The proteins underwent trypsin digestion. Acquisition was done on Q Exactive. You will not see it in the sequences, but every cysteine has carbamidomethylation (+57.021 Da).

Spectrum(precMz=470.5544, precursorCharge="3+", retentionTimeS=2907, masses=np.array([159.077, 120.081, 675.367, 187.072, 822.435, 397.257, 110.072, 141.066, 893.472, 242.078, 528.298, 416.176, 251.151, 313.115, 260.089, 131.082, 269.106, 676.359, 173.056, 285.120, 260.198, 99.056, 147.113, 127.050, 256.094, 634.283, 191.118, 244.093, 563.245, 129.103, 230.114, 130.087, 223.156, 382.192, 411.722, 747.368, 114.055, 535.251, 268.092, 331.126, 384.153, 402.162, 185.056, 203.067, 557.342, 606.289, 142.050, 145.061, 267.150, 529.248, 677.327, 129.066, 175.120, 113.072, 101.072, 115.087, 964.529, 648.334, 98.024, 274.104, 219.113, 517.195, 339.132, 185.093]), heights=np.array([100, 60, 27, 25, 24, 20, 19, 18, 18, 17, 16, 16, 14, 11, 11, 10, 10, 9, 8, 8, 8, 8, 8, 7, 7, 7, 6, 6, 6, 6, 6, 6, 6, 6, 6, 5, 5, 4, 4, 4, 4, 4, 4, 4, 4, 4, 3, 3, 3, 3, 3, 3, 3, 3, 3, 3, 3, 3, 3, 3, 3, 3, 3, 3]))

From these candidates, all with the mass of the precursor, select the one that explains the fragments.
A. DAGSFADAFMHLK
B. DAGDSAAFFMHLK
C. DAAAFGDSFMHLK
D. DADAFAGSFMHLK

B, which is DAGDSAAFFMHLK. Matched b and y ions by option: 8 for A, 11 for B, 6 for C and 6 for D.

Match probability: 98%
Interpreted peaks: 101.072 is internal AG-CO, 110.072 is imm H, 120.081 is imm F, 129.066 is internal AG, 129.103 is y1-H2O, 130.087 is y1-NH3, 145.061 is internal GD-CO, 147.113 is y1, 159.077 is a2, 173.056 is internal GD, 185.056 is internal DS-H2O, 187.072 is b2, 191.118 is internal AF-CO, 203.067 is internal DS, 219.113 is internal AF, 223.156 is internal HL-CO, 230.114 is internal SAA, 242.078 is internal GDS-H2O, 244.093 is b3, 251.151 is internal HL, 256.094 is internal DSA-H2O, 260.089 is internal GDS, 260.198 is y2, 269.106 is internal MH, 274.104 is internal DSA, 331.126 is internal AGDS, 382.192 is internal MHL, 397.257 is y3, 411.722 is y6++, 416.176 is internal FMH, 517.195 is b6, 528.298 is y4, 563.245 is internal FFMH, 675.367 is y5, 822.435 is y6, 893.472 is y7